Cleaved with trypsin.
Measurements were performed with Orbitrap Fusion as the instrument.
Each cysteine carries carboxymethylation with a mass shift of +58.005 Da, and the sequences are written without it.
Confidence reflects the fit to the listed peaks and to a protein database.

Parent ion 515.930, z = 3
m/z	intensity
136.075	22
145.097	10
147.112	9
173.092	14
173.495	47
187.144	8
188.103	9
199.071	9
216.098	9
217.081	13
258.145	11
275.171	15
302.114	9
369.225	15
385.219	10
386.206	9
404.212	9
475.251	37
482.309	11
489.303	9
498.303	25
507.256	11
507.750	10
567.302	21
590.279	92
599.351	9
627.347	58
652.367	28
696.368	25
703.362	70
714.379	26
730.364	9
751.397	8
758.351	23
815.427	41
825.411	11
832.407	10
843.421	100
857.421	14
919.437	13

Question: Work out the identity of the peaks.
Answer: {"b7": 843.421, "y5": 590.279, "y6": 703.362, "b5": 627.347, "a7": 815.427, "y4": 475.251, "b6": 714.379, "b6-H2O": 696.368, "b4": 498.303, "y2": 275.171, "y8": 919.437, "int ES": 217.081, "y2-NH3": 258.145, "b7-H2O": 825.411, "b3": 385.219, "y7": 832.407, "y1": 147.112, "y3-H2O": 386.206, "int ES-H2O": 199.071, "a5": 599.351, "y3": 404.212}

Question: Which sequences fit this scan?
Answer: VRELESELDAEQK (very high)
Apparently also in the isolation window: TAVCDIPPR (2+, m/z 515.26): b2 173.092, y3 369.225, y4 482.309, y6 758.351, y7 857.421